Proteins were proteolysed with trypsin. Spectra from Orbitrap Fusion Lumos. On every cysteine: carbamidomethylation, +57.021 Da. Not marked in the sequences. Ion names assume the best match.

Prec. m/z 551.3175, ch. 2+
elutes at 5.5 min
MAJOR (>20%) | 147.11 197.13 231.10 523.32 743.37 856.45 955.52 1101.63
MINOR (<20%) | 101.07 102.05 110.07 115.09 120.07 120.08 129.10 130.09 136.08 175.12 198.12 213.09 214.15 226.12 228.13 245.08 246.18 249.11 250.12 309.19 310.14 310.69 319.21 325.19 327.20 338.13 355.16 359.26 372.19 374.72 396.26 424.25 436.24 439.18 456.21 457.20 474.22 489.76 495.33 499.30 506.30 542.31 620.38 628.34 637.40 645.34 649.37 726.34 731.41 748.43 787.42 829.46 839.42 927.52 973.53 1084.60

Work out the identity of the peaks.
y1 +K = 147.11, y2 +V = 246.18, y3 +L = 359.26, b4 = 499.30, b5 +E = 628.34, b6 +D = 743.37, b6(2+) = 372.19, b7 +L = 856.45, b8 +V = 955.52, y1-H2O = 129.10, y1-NH3 = 130.09, b6-NH3 = 726.34, b7-NH3 = 839.42, a8 = 927.52, p-H2O(2+) = 542.31, p = 1101.63, imm Q = 101.07, imm E = 102.05

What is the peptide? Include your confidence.
1. RTLQEDLVK	98%

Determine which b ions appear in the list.
b4, b5, b6, b7 and b8.

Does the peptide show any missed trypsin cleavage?
The chain stayed uncut after R1, which makes 1.

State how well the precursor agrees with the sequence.
We calculate m/z 551.3168, so the error is +1.3 ppm.